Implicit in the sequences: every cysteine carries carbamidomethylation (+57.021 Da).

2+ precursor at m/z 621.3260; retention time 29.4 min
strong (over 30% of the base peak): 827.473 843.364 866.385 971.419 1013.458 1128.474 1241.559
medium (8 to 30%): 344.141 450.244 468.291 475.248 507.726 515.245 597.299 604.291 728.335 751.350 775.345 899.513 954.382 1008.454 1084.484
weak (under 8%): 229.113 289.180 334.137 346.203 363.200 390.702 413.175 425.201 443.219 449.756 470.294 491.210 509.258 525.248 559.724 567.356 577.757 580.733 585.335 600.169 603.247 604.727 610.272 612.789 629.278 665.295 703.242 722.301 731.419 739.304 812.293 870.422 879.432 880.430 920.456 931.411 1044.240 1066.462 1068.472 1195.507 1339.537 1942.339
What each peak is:
468.291: y4
567.356: y5
827.473: y7
449.756: y8++
229.113: b2
344.141: b3
Possible identities: {"DIDAPYVPPVR": "very likely"}
Formula: C57H88N14O17
Calculated monoisotopic mass: 1240.6452 Da
Intensity explained: 9%
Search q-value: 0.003
Protein match: cAMP-dependent protein kinase (PDIGIT_LOCUS10762, A0A9W4UNU0)
Protein positions: 427-437

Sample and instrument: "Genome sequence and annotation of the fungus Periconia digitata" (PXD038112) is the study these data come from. This sample is of Periconia digitata origin. Digestion of the proteins employed trypsin. The mass spectrometer used for acquisition was timsTOF Pro.